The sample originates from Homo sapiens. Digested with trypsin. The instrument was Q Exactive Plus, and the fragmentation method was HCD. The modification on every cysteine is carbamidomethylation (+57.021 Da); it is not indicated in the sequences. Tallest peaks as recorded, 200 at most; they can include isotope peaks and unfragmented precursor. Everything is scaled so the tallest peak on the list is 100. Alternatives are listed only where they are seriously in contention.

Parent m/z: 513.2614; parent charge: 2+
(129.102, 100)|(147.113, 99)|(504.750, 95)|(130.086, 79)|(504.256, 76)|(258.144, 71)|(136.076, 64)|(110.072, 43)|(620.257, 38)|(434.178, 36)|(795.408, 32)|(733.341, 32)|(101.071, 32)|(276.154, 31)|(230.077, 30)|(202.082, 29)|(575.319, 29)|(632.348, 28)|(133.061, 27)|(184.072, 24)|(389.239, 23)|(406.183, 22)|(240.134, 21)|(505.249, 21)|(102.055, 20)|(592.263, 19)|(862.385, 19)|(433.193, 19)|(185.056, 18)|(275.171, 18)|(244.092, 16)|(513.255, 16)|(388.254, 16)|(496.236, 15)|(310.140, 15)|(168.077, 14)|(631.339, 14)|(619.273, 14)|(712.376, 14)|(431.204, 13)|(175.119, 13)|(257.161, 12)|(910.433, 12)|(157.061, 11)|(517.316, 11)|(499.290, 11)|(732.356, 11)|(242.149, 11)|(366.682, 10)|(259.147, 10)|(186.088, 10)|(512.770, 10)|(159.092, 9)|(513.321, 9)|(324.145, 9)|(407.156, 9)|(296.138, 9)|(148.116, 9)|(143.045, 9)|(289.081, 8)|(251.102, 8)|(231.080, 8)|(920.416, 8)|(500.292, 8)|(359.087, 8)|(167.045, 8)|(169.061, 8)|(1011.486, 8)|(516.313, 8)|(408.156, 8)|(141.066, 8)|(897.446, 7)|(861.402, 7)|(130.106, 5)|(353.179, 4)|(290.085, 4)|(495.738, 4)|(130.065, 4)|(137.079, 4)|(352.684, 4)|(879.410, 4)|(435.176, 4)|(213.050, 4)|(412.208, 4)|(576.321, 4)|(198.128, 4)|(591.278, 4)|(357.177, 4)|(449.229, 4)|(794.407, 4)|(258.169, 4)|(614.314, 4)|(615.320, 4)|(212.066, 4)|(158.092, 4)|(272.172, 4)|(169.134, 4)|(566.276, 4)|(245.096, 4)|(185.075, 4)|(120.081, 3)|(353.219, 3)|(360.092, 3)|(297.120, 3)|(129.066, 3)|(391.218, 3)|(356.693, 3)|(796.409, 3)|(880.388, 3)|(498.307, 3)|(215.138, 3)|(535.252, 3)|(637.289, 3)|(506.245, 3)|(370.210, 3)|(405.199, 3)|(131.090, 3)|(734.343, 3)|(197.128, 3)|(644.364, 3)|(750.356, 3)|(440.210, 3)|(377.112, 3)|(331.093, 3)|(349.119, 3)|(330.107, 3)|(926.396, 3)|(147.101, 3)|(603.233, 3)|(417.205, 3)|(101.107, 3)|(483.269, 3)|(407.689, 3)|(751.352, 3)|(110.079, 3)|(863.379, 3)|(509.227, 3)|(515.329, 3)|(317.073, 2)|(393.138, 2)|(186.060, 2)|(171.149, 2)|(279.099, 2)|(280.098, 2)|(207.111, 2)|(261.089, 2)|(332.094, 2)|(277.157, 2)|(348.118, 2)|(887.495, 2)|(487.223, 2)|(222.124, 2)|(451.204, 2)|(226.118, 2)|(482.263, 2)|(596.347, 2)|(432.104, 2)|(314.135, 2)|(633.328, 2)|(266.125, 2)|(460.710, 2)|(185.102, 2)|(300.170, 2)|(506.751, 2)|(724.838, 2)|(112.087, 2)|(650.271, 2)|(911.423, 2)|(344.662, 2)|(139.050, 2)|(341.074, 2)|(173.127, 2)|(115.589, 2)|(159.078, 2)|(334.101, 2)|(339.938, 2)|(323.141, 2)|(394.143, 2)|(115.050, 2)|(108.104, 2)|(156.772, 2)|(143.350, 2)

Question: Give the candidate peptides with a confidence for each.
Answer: QGQHWLEK
Estimated probability: 0.99

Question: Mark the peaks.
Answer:
- 147.113: y1
- 276.154: y2
- 389.239: y3
- 575.319: y4
- 712.376: y5
- 356.693: y5 2+
- 897.446: y7
- 449.229: y7 2+
- 186.088: b2
- 451.204: b4
- 637.289: b5
- 879.410: b7
- 440.210: b7 2+
- 129.102: y1-H2O
- 130.086: y1-NH3
- 258.144: y2-H2O
- 412.208: y6-NH3 2+
- 168.077: b2-H2O
- 169.061: b2-NH3
- 296.138: b3-H2O
- 297.120: b3-NH3
- 433.193: b4-H2O
- 434.178: b4-NH3
- 619.273: b5-H2O
- 620.257: b5-NH3
- 310.140: b5-H2O 2+
- 732.356: b6-H2O
- 733.341: b6-NH3
- 366.682: b6-H2O 2+
- 861.402: b7-H2O
- 862.385: b7-NH3
- 431.204: b7-H2O 2+
- 101.071: a1
- 158.092: a2
- 504.256: prec-H2O 2+
- 504.750: prec-NH3 2+
- 266.125: int QH
- 300.170: int WL
- 324.145: int HW
- 509.227: int GQHW
- 566.276: int HWLE
- 101.107: imm K
- 102.055: imm E
- 110.072: imm H
- 159.092: imm W
- 130.106: y1-H2O isotope
- 131.090: y1-NH3 isotope
- 148.116: y1 isotope
- 259.147: y2-H2O isotope
- 277.157: y2 isotope
- 505.249: prec-NH3 2+ isotope
- 576.321: y4 isotope
- 734.343: b6-NH3 isotope
Probably mixed in: NDYDQLQK/2 at m/z 512.24, with b2 230.077, y2 275.171, y3 388.254, b3 393.138, y4 516.313, y5 631.339, y6 794.407